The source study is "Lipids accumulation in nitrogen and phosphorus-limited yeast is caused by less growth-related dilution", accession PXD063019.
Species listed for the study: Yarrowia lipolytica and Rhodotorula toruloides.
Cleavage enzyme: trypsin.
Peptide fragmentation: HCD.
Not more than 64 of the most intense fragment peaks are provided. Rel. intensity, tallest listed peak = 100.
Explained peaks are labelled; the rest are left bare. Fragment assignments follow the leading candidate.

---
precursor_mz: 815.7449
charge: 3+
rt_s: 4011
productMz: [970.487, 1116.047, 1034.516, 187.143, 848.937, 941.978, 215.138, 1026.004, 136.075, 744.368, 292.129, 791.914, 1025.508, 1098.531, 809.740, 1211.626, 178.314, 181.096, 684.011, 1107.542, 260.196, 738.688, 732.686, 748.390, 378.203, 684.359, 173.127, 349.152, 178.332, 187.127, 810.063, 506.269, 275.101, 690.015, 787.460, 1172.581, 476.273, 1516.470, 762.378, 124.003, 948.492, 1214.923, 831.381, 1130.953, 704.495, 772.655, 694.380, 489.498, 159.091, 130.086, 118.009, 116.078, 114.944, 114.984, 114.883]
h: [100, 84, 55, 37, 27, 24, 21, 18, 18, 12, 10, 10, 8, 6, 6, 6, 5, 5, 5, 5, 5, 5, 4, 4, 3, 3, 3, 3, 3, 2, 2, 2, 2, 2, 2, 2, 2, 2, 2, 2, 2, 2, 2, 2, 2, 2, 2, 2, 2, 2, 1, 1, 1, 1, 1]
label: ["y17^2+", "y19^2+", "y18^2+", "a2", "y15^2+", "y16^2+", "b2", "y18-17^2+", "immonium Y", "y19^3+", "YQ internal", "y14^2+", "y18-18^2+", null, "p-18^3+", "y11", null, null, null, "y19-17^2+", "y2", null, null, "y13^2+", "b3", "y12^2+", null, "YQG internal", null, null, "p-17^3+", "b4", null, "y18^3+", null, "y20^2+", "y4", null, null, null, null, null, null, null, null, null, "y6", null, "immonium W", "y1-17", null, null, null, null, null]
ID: TLYQGWNSQRPGTVYFASELK [99%]
Modified residues: none; Error: +0.2 ppm; Backbone bonds with an ion: 13 of 20; Measured neutral mass: 2444.213 Da; Termini: one end was not made by the enzyme; Stretches of unproven order: P11-Y15, F16-A17, S18-E19, L20-K21